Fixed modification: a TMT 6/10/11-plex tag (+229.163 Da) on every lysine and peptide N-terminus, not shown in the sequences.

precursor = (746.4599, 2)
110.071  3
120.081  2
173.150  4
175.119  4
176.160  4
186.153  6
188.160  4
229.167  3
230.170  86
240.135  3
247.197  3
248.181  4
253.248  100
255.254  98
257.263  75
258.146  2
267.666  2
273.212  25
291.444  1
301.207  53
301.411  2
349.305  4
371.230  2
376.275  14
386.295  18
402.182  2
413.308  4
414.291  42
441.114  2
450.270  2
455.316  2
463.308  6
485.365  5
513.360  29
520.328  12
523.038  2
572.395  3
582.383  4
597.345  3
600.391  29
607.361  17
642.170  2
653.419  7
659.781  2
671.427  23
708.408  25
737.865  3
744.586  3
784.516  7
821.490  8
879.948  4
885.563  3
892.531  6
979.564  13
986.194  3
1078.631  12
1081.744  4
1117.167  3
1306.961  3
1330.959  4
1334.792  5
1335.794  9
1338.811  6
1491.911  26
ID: AIVSAITSGSK, 99%
Mods: only the fixed ones; Chemical formula: C60[13C]8H120N14[15N]2O20; Theoretical neutral mass: 1490.9074 Da; Intensity explained: 55%; Bonds covered: 10 of 10; Protein's organism: Pisum sativum
Interpreted peaks:
mz,ion
230.170,intact tag
301.207,b1
414.291,b2
600.391,b4
513.360,b3
1491.911,parent
708.408,y5
273.212,a1
671.427,b5
386.295,a2
607.361,y4
376.275,y1
979.564,y8
520.328,y3
1078.631,y9
821.490,y6
653.419,b5-H2O
784.516,b6
463.308,y2
892.531,y7
485.365,a3
582.383,b4-H2O
885.563,b7
572.395,a4
240.135,int VSA-H2O
371.230,int IVSA
258.146,int VSA

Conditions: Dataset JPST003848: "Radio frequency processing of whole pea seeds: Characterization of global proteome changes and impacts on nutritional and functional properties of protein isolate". Sample species: Lathyrus oleraceus subsp. oleraceus. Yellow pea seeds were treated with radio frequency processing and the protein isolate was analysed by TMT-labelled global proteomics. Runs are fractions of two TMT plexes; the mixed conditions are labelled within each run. Sample details: material: seed protein isolate. Proteolytic enzyme: trypsin. These spectra were measured on Q Exactive.